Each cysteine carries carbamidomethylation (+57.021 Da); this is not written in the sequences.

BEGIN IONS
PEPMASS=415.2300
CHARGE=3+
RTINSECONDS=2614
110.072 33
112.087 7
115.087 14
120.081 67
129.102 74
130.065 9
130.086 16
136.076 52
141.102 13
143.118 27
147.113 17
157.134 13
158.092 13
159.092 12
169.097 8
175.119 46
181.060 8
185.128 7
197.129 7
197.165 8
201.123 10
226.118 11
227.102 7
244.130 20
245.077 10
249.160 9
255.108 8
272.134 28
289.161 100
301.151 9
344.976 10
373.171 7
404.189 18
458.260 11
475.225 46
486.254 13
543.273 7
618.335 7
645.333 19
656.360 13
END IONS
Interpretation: KDEILGIAN[Deamidated]NR
Conf.: 90%
Competing matches: none
Molecular formula: C52H90N16O19; Calculated monoisotopic mass: 1242.6568 Da; Cleavages seen: 9 of 10; Species: Homo sapiens; Order not fixed by the main ion series: K1-D2
Ions assigned:
m/z 175.119: y(1)
m/z 289.161: y(2)
m/z 404.189: y(3)
m/z 475.225: y(4)
m/z 645.333: y(6)
m/z 244.130: b(2)
m/z 373.171: b(3)
m/z 486.254: b(4)
m/z 656.360: b(6)
m/z 158.092: y(1)-17
m/z 272.134: y(2)-17
m/z 226.118: b(2)-18
m/z 227.102: b(2)-17
m/z 458.260: a(4)
m/z 157.134: int. IA-28
m/z 185.128: int. IA
m/z 245.077: int. DE
m/z 112.087: immonium R-17

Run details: The specimen is from Homo sapiens. The sample: strain: HUVEC (primary human umbilical vein endothelial cells); material: endothelial cells; treatment: interleukin 1-beta; extract: cytoplasmic fraction; method: Q Exactive, data-dependent acquisition, label-free. Digested with trypsin. Fragmented by HCD.